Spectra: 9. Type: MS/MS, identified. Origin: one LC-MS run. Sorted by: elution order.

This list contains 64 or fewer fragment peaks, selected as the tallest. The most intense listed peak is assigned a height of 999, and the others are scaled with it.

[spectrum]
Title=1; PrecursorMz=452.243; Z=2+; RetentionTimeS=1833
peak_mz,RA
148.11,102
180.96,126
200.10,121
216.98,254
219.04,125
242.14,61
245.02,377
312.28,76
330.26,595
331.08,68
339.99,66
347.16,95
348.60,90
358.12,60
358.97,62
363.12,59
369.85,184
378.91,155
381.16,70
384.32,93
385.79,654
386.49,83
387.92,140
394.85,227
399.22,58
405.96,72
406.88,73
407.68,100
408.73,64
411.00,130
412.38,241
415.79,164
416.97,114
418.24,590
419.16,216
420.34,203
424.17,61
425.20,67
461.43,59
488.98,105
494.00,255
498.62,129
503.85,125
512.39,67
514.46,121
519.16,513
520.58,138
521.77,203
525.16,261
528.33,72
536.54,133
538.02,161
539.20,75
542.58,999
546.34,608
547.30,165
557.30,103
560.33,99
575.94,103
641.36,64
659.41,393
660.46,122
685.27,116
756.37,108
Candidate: DELKAKAE, 99%
Fragment matches:
148.11: y1
216.98: a2
219.04: y2
245.02: b2
330.26: a3 or y6++
347.16: y3
358.12: b3
394.85: y7++
418.24: y4
419.16: y4 M+1
528.33: y5-H2O
546.34: y5
547.30: y5 M+1
557.30: b5
641.36: y6-H2O
659.41: y6
660.46: y6 M+1
685.27: b6
756.37: b7

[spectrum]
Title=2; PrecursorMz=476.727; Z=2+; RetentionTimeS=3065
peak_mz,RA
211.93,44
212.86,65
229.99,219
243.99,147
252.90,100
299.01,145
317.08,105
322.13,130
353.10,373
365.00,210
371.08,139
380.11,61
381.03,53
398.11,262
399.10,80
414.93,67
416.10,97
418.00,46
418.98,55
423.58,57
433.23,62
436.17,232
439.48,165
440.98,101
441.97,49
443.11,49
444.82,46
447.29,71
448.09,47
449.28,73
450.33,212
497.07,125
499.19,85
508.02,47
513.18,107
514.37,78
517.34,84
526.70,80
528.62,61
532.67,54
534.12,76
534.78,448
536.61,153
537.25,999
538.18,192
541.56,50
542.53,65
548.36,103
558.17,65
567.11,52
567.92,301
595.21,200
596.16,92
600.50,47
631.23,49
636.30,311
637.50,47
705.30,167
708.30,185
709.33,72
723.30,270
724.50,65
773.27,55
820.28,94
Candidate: DNSVTNFR, 99%
Fragment matches:
211.93: b2-H2O
229.99: b2
299.01: b3-H2O
317.08: b3
322.13: y2
353.10: y6-H2O++
398.11: b4-H2O
416.10: b4
436.17: y3
499.19: b5-H2O
537.25: y4
538.18: y4 M+1
631.23: b6
636.30: y5
705.30: y6-H2O
723.30: y6
724.50: y6 M+1

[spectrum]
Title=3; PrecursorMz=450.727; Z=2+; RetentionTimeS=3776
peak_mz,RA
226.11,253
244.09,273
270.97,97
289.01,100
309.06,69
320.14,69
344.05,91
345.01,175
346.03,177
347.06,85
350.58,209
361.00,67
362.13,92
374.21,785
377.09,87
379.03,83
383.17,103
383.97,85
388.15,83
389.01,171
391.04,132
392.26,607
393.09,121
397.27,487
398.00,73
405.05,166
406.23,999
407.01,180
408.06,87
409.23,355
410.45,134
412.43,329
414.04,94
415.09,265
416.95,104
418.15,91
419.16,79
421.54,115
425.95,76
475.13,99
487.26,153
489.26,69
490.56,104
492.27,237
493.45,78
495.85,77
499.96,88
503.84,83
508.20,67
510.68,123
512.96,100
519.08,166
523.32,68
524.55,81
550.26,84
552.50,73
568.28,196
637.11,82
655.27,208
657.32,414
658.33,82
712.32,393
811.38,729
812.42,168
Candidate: DKFTYGVA, 99%
Fragment matches:
226.11: b2-H2O
244.09: b2
374.21: b3-NH3
391.04: b3
406.23: b7++
409.23: y4
492.27: b4
493.45: b4 M+1
655.27: b5
657.32: y6
658.33: y6 M+1
712.32: b6
811.38: b7
812.42: b7 M+1

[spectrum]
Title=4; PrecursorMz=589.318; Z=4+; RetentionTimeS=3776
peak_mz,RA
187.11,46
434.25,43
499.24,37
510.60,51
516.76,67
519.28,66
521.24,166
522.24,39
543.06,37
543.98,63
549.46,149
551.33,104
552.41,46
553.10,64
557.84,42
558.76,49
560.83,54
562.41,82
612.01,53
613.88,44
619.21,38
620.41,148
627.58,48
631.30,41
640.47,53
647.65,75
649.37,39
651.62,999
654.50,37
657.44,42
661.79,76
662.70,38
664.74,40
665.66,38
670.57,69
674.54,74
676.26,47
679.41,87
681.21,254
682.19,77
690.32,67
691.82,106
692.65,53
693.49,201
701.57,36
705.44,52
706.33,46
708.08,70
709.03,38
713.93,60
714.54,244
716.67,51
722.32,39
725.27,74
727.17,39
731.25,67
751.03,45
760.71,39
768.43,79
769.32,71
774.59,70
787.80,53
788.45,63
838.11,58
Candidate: DVAKEYLSTKRVALVC[+57.0215]SARST, 99%
Fragment matches:
187.11: a2
434.25: y4
521.24: y5
522.24: y5 M+1
681.21: y6
682.19: y6 M+1
714.54: y19+++

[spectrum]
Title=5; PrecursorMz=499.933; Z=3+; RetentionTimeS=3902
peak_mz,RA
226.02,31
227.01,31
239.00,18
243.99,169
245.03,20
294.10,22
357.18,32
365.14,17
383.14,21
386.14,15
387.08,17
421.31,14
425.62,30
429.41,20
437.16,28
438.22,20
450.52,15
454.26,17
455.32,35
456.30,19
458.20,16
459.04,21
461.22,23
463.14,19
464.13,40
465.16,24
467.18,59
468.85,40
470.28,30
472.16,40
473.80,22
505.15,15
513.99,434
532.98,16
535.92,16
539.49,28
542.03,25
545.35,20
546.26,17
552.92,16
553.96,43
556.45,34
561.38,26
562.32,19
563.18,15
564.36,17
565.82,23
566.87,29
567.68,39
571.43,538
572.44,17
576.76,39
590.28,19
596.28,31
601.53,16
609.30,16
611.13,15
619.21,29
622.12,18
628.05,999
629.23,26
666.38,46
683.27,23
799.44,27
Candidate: DQIDPALM[+15.9949]RPGRL, 85%; alternatively another sequence or form, 15%
Fragment matches:
226.02: b2-H2O
227.01: b2-NH3
243.99: b2
357.18: b3
472.16: b4
513.99: y9++
571.43: y10++
628.05: y11++

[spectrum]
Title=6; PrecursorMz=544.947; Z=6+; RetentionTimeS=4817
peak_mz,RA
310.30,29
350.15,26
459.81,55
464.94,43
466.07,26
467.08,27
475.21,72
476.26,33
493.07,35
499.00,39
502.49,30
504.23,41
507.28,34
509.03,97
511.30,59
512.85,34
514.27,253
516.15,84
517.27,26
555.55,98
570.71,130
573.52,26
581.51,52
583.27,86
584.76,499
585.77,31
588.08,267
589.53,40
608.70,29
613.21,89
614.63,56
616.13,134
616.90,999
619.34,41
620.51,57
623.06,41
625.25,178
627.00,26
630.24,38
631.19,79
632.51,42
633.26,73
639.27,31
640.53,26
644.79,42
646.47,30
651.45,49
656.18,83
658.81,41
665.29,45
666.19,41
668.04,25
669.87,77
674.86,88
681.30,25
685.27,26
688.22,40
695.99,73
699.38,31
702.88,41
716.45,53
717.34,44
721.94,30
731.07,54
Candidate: DAC[+57.0215]AVKC[+57.0215]IELVNKYLKRAVDNGKDEEAR, 90%
Fragment matches:
504.23: y4
619.34: y5

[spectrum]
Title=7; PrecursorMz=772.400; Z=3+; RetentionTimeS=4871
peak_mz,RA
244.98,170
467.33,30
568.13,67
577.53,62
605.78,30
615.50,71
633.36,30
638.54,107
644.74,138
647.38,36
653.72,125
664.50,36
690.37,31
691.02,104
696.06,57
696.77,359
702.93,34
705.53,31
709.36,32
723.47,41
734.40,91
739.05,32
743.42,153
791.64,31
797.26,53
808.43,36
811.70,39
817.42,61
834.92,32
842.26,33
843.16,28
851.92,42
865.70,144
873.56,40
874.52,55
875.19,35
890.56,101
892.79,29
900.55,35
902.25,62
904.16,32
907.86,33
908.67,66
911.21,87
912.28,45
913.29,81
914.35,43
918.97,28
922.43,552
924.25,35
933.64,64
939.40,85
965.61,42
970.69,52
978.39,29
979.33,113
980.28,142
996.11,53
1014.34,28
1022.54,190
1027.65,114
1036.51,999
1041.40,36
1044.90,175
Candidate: DLPIETLNKHIETTNTHLPE, 90%
Fragment matches:
244.98: y2
653.72: b17+++
696.77: y18+++
734.40: y19+++
865.70: y15-H2O++
874.52: y15++
911.21: b16++
939.40: y16++
979.33: b17++
1036.51: b18++
1041.40: y9

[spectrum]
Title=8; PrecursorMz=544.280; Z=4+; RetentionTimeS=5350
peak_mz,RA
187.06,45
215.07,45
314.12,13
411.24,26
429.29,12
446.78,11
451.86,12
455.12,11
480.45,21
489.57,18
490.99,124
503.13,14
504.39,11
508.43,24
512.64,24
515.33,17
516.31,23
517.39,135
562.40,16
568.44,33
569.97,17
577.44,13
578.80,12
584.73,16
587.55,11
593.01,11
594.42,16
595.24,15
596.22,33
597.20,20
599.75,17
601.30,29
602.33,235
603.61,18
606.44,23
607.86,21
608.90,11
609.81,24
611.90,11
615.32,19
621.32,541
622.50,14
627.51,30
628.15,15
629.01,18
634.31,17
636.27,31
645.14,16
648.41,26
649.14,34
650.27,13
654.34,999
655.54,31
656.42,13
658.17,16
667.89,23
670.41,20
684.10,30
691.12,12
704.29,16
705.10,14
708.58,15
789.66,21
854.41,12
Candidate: DVVGPEGLVYAVEFSHRSGR, 90%
Fragment matches:
187.06: a2
602.33: y16+++
621.32: y17+++
636.27: b7-H2O
654.34: b7
789.66: y14++

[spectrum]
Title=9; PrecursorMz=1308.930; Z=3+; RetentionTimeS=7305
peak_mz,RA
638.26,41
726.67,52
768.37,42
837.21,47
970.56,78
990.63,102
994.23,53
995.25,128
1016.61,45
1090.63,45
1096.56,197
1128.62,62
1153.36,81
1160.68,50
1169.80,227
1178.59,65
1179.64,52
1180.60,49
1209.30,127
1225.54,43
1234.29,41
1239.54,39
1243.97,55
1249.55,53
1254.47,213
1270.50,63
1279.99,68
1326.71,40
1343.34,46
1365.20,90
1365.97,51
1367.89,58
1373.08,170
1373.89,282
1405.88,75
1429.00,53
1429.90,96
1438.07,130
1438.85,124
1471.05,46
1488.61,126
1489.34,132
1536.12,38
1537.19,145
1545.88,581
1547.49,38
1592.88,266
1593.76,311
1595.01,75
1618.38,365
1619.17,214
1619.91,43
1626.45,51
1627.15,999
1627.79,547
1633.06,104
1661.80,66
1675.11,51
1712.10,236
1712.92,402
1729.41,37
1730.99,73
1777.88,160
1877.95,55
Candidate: DGSNEGIYNTEYPFFSVQFHPESTPGPRDTEFLF, 90%
Fragment matches:
638.26: y5-H2O
1169.80: y20++
1178.59: y10
1179.64: y10 M+1
1279.99: b22++
1365.20: b24-H2O++
1373.08: y23++
1438.07: y24++
1488.61: y25++
1592.88: y14
1593.76: y14 M+1
1627.15: y27++
1712.10: y29++
1712.92: y15-NH3

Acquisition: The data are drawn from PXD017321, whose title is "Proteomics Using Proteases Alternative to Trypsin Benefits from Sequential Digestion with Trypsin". The sample was obtained from Schizosaccharomyces pombe OY26. Sample conditions: strain: oy26; material: whole cell lysate; extract: in-gel digest with AspN. The digest was prepared with Asp-N. The instrument was LTQ Orbitrap Elite, and the fragmentation method was CID. Fragments were measured at unit resolution, so match them within 0.5 m/z.